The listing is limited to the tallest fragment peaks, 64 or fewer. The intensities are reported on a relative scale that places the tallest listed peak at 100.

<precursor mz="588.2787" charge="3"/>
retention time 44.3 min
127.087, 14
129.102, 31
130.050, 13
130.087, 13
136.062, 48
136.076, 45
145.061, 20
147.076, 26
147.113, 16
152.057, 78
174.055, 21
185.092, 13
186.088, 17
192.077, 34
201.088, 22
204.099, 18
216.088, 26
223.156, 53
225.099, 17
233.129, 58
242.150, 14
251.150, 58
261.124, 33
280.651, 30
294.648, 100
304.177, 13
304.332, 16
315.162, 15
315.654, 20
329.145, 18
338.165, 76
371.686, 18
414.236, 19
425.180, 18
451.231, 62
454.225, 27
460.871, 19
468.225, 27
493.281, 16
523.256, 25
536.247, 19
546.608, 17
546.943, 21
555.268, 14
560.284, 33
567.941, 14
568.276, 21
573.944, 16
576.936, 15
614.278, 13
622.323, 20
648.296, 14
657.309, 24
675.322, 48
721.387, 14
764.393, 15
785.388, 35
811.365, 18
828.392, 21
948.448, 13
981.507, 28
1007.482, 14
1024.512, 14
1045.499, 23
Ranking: no reliable match
Observed mass: 1761.814 Da

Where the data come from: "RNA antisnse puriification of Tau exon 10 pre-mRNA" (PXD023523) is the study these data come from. The sample material stems from Homo sapiens. Recorded for this sample: strain: SH-SY5Y; material: cells; genotype: stably expressing Tau minigene; treatment: Tau minigene pre-mRNA probe pull-down; extract: RNA antisense purification after UV crosslinking. The digesting enzyme was trypsin. Which instrument and fragmentation? Q Exactive HF and HCD.